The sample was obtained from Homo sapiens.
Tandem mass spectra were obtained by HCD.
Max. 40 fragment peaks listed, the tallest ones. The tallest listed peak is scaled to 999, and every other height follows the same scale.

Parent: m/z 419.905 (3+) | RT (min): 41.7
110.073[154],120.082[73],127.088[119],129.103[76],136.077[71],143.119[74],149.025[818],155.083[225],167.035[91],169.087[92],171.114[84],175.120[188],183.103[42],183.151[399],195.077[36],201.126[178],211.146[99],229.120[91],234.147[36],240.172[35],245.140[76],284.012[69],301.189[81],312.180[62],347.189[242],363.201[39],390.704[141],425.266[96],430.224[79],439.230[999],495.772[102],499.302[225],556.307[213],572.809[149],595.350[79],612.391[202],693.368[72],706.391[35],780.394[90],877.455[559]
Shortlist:
* LGPIPSHMIHR (prob. 0.99)
Formula: C56H92N18O13S
Species: Homo sapiens
Neutral mass: 1256.693 Da
Order not shown by the fragments: none
Peak annotations: 110.073 [imm. H]; 127.088 [int GP-CO]; 143.119 [a2]; 155.083 [int GP]; 171.114 [b2]; 175.120 [y1]; 183.151 [int PI-CO]; 211.146 [int PI]; 240.172 [a3]; 312.180 [y2]; 347.189 [y5²⁺]; 363.201 [y9³⁺]; 390.704 [y6²⁺]; 425.266 [y3]; 430.224 [y7-H2O²⁺]; 439.230 [y7²⁺]; 495.772 [y8²⁺]; 556.307 [y4]; 572.809 [y10²⁺]; 693.368 [y5]; 780.394 [y6]; 877.455 [y7]